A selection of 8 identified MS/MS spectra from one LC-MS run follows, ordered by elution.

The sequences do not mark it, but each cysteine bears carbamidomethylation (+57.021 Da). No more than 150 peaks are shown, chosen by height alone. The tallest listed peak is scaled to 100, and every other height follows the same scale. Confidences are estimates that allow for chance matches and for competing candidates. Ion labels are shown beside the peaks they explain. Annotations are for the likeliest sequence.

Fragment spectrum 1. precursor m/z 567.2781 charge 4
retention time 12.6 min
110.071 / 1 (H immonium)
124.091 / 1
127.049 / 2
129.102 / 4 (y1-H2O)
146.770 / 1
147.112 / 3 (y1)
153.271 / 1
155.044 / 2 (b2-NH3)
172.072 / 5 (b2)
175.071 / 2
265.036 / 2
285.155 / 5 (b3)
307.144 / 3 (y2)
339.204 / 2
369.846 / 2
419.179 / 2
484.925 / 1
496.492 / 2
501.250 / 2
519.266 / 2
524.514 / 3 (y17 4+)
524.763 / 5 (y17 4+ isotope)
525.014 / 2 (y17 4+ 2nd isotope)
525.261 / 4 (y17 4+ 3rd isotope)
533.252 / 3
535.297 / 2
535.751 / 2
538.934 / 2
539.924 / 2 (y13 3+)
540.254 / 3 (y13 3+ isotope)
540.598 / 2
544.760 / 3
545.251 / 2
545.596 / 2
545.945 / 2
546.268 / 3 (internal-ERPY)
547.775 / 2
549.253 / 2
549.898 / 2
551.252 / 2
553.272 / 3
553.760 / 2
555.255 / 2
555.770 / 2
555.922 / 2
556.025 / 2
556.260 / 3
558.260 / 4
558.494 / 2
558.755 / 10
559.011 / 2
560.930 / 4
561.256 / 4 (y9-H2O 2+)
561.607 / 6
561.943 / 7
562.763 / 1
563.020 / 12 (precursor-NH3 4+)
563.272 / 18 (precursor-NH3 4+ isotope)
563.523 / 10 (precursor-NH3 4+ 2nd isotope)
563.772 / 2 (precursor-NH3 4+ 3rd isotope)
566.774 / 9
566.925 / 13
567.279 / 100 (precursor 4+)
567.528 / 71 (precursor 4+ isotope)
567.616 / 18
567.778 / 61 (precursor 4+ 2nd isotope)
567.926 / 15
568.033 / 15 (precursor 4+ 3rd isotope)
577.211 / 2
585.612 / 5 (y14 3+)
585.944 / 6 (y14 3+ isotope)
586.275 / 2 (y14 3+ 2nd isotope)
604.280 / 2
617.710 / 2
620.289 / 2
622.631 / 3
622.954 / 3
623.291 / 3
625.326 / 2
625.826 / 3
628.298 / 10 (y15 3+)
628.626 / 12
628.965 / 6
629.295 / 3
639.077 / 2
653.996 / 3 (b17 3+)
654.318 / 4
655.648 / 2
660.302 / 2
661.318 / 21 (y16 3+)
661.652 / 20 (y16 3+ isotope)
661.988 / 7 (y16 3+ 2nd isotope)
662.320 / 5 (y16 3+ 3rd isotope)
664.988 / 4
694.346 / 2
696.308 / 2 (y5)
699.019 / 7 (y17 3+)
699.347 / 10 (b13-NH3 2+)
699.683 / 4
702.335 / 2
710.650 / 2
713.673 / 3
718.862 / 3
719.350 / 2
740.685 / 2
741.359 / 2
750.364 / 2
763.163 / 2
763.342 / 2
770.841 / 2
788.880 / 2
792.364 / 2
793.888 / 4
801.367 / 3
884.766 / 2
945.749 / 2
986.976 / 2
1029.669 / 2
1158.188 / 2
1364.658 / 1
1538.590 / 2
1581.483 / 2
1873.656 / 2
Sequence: GNLVQHQRGHTGERPYECK (good, 90%)
Share of listed intensity explained: 62%

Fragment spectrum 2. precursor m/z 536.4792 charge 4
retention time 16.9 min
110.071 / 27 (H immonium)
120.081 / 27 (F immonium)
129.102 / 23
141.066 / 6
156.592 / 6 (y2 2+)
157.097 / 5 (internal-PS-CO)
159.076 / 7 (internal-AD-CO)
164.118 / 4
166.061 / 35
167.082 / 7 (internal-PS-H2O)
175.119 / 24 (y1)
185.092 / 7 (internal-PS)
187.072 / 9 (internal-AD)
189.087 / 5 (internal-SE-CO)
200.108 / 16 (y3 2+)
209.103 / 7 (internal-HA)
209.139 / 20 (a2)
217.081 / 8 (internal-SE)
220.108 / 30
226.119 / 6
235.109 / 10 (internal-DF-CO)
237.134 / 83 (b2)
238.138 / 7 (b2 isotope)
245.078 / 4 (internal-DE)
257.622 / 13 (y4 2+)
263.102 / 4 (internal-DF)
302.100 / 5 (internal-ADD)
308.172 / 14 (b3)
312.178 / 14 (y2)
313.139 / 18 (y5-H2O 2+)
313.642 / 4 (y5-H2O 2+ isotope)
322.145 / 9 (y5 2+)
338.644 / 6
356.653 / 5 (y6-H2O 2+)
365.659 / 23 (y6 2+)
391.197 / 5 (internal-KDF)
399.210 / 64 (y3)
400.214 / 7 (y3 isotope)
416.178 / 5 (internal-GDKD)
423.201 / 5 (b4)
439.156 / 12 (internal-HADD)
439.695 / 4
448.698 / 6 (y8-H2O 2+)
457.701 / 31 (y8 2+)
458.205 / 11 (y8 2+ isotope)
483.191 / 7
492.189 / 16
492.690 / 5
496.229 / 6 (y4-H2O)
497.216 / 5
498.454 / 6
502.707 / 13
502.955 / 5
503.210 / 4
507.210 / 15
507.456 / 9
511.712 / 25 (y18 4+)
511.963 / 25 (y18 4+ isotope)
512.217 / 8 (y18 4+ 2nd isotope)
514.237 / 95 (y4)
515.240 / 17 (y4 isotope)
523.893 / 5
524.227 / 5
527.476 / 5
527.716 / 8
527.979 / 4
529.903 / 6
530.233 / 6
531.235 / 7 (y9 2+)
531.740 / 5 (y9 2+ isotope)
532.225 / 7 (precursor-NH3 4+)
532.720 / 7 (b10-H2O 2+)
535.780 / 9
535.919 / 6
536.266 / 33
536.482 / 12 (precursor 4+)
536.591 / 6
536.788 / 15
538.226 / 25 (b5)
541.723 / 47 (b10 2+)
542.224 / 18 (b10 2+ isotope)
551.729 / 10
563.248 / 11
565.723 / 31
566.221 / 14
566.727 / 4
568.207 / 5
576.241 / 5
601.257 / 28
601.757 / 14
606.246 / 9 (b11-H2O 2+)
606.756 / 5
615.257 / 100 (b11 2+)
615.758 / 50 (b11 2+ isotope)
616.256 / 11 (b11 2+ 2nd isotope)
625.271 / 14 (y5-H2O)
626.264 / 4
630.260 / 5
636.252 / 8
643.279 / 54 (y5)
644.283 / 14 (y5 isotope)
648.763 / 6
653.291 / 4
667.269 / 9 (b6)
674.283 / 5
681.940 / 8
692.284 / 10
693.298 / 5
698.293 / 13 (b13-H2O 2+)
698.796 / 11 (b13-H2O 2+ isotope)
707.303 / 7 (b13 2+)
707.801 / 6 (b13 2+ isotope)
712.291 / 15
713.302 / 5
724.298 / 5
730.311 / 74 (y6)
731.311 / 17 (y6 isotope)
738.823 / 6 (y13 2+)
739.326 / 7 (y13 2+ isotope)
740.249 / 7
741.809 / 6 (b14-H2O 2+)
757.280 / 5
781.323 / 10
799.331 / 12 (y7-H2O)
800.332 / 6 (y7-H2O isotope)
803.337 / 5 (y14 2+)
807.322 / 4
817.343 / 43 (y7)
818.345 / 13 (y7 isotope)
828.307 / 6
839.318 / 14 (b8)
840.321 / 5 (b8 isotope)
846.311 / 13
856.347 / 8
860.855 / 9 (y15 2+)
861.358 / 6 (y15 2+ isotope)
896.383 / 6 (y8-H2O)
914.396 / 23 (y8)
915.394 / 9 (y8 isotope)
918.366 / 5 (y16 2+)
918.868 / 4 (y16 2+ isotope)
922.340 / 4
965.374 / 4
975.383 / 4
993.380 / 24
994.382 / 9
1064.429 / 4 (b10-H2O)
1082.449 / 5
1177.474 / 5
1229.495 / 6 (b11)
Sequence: VHADDEGDKDFPSSEDSHR (firm, 99%)
Share of listed intensity explained: 70%

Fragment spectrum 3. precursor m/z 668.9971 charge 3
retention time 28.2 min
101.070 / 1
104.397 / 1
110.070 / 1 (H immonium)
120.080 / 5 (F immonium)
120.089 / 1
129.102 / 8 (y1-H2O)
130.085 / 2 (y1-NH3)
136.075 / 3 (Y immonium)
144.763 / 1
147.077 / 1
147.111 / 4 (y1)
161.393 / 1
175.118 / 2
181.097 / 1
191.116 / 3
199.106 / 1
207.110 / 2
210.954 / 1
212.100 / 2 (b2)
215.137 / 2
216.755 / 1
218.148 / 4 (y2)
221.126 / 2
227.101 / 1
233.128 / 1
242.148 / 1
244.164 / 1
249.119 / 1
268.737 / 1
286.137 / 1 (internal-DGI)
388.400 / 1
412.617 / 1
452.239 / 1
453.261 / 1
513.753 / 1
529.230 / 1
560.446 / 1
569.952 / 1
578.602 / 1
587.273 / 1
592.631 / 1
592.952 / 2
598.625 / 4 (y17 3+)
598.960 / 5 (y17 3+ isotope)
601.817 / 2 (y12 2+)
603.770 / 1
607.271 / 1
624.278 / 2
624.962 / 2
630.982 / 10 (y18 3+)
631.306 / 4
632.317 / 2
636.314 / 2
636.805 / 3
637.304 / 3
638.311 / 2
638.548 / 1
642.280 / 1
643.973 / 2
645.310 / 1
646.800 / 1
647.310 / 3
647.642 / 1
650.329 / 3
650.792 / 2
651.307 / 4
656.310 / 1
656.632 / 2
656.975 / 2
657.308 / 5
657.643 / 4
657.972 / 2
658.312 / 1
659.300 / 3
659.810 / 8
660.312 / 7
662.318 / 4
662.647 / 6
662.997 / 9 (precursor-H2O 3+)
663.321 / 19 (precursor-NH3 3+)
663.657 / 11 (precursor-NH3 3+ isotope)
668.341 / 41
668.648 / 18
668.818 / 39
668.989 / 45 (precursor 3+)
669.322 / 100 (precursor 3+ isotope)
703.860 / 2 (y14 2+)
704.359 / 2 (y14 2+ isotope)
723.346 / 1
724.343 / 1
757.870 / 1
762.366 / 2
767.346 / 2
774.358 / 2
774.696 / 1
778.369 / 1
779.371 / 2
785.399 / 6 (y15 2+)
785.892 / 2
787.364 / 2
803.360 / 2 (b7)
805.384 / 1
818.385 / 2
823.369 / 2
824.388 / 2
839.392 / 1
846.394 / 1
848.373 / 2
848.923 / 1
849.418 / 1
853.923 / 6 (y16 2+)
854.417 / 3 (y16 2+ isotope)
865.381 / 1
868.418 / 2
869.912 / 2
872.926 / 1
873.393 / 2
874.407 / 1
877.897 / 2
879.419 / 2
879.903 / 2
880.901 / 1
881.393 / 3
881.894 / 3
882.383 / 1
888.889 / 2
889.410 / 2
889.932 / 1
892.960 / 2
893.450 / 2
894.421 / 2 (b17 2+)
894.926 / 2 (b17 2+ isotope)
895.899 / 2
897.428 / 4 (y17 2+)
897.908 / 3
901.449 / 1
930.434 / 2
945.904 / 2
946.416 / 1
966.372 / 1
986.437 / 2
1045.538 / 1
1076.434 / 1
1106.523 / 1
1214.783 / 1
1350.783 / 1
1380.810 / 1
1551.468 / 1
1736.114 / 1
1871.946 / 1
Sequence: NPSHYGFASGLNKDGIEAK (good, 90%)
Share of listed intensity explained: 45%

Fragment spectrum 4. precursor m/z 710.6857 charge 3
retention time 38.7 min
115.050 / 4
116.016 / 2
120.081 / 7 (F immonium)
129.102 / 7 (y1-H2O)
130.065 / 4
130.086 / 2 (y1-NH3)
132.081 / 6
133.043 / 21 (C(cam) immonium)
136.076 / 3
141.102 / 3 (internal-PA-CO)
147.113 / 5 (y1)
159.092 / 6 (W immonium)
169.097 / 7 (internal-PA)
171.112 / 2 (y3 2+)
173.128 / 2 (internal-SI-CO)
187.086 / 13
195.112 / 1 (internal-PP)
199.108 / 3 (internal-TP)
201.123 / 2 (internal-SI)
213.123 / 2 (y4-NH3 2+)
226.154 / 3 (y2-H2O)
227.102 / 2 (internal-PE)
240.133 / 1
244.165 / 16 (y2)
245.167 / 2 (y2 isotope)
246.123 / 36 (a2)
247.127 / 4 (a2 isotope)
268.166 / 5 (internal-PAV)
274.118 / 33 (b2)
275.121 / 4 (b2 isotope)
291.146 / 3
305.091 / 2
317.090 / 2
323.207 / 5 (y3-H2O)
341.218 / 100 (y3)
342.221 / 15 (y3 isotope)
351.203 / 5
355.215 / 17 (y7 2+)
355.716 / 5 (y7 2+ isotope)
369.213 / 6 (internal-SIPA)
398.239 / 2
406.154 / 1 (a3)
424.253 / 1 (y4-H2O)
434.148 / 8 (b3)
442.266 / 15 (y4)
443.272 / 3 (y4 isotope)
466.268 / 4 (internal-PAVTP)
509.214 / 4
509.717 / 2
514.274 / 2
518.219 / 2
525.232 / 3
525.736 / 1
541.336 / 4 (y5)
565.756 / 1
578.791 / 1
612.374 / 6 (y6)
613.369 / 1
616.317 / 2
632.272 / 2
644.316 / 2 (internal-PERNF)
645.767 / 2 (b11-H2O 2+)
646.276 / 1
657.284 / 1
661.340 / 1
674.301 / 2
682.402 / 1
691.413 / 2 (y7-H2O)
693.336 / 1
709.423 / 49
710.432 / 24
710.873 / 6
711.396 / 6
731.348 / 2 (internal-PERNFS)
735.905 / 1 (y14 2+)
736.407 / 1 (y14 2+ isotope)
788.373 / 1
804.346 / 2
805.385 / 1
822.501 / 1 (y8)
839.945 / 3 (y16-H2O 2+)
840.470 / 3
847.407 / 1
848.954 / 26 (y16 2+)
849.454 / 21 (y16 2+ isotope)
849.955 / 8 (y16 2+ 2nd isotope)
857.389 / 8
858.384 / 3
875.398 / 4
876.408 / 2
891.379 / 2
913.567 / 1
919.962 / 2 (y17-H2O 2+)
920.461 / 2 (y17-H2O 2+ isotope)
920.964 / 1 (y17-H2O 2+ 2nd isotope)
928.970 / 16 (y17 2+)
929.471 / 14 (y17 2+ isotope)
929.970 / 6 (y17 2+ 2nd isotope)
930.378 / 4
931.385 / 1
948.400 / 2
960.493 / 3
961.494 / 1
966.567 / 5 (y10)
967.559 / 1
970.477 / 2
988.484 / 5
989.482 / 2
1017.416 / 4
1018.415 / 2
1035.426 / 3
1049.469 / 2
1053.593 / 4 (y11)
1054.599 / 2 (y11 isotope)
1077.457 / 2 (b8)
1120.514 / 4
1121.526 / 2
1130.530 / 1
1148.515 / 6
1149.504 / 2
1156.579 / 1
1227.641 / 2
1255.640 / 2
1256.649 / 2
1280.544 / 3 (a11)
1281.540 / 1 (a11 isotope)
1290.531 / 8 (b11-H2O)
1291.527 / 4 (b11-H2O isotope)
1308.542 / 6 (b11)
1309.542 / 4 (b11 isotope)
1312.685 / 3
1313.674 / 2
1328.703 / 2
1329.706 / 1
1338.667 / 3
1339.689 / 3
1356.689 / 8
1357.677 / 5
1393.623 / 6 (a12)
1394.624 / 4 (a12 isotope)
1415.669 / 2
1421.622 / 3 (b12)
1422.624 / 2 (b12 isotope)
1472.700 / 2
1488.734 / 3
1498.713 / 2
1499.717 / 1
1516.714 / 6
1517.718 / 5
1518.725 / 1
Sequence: SWCPERNFSGSIPAVTPPK (firm, 99%)
Share of listed intensity explained: 64%

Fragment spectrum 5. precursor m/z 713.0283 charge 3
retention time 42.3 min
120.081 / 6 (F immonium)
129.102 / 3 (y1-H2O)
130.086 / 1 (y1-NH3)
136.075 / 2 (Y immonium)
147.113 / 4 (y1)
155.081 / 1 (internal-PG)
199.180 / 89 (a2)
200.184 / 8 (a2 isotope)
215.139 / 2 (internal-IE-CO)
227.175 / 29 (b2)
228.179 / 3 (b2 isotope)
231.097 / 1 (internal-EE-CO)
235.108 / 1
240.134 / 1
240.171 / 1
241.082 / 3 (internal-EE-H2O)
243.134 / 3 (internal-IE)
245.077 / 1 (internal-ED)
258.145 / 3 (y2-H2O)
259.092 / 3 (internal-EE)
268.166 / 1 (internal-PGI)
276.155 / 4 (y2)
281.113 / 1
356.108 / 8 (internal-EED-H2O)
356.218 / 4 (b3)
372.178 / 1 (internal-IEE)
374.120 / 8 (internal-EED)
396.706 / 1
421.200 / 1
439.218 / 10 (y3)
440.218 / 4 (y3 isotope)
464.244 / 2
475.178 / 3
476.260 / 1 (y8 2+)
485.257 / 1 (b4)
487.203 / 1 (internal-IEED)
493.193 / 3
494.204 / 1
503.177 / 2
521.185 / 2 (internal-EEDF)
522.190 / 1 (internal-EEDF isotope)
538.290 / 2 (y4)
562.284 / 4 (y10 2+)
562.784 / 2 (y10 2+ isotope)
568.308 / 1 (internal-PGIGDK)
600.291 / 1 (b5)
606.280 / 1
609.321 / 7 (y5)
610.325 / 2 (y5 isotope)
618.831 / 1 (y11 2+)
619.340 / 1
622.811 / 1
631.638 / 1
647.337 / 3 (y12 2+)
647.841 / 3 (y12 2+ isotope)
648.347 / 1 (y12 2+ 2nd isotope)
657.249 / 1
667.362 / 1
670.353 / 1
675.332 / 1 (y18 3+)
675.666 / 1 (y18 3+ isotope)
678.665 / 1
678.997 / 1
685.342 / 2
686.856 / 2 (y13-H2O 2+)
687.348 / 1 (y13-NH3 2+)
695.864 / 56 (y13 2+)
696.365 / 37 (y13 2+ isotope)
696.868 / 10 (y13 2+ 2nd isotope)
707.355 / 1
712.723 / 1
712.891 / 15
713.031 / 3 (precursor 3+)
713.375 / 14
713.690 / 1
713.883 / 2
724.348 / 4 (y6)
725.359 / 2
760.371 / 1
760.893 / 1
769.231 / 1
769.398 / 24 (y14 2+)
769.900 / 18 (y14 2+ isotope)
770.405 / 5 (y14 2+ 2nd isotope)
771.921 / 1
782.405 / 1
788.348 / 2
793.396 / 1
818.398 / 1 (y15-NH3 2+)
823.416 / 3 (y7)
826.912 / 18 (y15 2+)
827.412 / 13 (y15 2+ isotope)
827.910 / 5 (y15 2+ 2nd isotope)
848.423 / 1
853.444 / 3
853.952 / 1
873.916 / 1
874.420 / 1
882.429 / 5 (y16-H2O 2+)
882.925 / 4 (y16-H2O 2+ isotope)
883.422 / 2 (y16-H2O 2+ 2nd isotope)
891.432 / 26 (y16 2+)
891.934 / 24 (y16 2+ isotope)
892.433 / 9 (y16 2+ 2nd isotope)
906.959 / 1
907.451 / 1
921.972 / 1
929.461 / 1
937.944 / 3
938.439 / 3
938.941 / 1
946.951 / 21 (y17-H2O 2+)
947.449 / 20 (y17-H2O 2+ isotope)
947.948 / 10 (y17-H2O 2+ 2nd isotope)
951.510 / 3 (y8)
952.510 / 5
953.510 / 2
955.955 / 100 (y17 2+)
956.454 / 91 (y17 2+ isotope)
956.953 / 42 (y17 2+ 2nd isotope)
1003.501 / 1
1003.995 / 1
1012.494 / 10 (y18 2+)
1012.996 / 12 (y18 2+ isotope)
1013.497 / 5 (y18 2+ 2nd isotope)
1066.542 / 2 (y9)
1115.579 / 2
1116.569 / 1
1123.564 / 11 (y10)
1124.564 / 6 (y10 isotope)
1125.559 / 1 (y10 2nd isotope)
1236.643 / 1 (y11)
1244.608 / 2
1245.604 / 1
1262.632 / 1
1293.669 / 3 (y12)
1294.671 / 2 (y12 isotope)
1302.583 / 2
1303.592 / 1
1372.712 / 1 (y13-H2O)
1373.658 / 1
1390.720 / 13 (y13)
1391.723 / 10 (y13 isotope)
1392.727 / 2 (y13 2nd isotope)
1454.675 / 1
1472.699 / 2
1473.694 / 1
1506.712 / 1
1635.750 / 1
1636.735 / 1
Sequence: LIEEDFPGIGDKVDAVYEK (firm, 99%)
Share of listed intensity explained: 89%

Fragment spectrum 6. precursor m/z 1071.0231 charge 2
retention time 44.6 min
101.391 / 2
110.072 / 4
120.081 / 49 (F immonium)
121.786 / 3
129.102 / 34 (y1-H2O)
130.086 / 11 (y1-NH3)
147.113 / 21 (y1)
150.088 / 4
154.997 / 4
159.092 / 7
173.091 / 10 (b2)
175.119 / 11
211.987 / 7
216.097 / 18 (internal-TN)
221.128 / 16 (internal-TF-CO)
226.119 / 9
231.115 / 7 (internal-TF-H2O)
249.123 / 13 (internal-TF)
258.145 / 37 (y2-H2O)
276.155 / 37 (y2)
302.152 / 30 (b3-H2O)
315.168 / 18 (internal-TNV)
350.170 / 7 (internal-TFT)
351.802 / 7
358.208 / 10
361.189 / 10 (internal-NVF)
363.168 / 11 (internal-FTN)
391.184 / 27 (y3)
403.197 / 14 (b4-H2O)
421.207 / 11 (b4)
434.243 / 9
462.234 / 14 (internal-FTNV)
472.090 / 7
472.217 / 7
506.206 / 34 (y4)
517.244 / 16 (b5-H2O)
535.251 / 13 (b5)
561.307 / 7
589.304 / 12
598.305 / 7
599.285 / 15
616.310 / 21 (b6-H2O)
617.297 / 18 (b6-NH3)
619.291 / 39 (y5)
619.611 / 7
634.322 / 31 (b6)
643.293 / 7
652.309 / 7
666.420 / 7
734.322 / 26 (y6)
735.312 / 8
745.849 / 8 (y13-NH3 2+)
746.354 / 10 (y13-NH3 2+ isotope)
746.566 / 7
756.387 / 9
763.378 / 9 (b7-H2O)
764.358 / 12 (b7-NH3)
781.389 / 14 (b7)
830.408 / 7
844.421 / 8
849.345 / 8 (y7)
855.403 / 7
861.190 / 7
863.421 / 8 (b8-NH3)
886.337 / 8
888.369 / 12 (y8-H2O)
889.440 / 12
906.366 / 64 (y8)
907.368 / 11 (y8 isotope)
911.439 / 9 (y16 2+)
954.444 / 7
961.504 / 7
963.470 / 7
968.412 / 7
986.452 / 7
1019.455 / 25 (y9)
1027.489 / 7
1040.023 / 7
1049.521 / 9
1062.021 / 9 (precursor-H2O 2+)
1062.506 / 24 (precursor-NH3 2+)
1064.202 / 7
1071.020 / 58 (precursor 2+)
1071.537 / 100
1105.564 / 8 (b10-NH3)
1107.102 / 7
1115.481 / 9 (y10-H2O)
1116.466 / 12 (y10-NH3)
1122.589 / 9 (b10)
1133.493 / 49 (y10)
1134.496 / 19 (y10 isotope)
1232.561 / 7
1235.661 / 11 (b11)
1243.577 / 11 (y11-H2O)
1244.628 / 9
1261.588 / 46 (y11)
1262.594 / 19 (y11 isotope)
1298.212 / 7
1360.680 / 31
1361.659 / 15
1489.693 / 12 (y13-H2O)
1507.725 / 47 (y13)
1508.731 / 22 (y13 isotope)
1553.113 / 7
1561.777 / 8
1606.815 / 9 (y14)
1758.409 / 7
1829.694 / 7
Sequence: ATFTNVFVKNIGDDIDDEK (firm, 99%)
Share of listed intensity explained: 70%

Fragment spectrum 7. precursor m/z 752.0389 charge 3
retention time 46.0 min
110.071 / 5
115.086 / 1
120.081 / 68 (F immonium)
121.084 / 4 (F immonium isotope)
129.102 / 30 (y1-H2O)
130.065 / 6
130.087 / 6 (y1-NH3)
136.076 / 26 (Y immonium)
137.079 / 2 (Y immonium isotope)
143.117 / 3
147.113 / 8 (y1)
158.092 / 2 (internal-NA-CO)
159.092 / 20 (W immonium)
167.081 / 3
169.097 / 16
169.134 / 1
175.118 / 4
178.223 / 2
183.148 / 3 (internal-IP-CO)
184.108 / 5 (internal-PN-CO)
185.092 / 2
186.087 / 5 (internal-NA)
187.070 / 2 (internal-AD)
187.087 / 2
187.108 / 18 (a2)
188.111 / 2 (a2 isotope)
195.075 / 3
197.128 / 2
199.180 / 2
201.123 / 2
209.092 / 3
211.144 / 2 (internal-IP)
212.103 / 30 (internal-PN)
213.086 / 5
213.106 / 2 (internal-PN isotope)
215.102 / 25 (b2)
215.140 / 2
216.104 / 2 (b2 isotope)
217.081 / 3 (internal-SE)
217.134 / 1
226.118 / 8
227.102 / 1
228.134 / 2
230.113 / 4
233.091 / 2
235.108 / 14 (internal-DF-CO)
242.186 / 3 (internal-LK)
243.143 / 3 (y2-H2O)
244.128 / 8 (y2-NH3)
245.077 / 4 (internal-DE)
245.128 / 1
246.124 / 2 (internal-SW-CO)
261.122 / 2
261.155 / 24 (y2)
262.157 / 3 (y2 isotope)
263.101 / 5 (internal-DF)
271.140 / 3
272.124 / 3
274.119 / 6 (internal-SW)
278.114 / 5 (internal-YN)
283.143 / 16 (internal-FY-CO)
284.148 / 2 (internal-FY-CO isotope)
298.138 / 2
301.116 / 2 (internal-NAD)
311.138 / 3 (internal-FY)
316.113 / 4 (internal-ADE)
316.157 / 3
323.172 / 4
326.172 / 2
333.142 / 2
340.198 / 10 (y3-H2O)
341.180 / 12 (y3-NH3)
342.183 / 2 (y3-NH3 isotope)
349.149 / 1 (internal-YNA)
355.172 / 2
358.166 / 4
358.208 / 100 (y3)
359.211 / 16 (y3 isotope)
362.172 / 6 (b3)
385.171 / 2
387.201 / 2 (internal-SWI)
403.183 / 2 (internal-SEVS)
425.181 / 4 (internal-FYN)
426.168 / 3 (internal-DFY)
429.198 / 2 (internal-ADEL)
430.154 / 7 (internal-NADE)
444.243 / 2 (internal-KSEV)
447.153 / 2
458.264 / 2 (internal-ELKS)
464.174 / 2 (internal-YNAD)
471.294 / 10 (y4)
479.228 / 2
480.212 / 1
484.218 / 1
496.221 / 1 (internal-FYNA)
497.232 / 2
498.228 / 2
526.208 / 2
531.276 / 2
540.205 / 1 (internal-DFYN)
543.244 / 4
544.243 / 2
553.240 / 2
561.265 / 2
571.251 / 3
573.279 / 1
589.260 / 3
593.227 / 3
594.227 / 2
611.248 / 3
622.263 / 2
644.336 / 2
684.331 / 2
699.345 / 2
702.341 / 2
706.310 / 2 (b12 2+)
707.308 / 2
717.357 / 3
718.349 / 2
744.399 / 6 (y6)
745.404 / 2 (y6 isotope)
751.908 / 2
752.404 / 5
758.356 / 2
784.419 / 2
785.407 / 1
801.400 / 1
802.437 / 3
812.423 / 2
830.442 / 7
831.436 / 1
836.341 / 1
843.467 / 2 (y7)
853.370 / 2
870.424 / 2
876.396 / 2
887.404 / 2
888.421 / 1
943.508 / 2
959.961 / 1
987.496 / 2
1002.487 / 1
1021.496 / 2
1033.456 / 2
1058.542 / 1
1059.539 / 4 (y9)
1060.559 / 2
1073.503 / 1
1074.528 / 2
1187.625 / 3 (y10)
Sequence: VDFYNADELKSEVSWIPNK (firm, 99%)
Share of listed intensity explained: 73%

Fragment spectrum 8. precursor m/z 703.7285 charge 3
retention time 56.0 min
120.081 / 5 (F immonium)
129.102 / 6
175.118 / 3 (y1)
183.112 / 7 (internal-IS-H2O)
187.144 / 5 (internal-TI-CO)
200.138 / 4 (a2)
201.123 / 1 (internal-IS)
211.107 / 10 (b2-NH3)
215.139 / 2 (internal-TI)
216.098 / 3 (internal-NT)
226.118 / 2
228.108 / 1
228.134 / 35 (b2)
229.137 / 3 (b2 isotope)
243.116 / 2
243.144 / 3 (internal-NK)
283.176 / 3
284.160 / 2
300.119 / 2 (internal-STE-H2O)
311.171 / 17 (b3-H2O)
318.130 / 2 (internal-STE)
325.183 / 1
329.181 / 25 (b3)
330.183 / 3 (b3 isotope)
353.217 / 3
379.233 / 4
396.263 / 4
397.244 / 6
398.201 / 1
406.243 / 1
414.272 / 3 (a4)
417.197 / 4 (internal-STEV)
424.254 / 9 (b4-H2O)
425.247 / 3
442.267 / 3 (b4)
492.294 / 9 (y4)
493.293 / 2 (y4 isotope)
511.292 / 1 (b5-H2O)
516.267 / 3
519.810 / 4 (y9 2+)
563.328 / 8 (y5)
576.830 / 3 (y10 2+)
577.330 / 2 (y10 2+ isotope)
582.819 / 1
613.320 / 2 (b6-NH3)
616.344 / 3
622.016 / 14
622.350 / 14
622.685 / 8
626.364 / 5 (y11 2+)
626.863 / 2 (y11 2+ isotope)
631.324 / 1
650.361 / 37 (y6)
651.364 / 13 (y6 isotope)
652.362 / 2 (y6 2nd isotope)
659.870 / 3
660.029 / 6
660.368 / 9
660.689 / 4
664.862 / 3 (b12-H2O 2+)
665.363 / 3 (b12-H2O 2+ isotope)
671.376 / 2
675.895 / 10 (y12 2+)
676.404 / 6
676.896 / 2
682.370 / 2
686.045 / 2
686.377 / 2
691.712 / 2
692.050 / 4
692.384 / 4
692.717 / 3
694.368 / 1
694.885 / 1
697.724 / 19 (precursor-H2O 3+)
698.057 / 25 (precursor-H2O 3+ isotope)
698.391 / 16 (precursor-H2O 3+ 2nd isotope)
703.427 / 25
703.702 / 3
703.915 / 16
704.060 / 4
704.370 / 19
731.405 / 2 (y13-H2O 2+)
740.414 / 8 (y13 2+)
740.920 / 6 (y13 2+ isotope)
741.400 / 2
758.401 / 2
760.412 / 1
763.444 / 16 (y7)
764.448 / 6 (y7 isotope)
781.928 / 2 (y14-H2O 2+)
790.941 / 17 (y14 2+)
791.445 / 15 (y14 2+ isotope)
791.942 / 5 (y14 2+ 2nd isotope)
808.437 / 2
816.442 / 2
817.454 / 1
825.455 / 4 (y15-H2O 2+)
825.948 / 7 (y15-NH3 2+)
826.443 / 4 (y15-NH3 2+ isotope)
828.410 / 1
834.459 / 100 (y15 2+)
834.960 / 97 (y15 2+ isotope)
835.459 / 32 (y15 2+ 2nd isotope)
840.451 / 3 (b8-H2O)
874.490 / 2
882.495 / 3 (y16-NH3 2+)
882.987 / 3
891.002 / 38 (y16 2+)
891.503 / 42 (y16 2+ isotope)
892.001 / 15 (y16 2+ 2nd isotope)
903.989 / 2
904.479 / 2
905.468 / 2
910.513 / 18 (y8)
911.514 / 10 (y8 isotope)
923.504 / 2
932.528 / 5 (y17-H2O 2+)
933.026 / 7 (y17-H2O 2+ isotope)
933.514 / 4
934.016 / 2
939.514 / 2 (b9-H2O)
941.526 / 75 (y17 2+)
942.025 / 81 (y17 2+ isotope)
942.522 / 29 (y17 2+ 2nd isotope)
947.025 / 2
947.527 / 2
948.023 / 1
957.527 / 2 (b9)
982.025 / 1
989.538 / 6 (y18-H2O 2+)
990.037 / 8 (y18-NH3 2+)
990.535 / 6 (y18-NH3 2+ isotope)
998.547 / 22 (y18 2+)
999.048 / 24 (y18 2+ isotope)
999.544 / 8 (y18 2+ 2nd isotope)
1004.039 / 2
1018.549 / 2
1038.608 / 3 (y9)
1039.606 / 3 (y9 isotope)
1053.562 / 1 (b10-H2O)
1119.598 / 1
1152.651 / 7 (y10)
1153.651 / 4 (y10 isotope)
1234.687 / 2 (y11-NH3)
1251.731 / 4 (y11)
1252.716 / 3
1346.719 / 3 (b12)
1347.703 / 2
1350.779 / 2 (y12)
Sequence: LNTISTEVVNKFISAGFLR (firm, 99%)
Share of listed intensity explained: 81%

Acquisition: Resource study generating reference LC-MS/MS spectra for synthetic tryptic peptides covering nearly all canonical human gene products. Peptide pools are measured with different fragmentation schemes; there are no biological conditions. Sample conditions: run type: standard. The experiment used HCD for fragmentation. Source: synthetic peptides.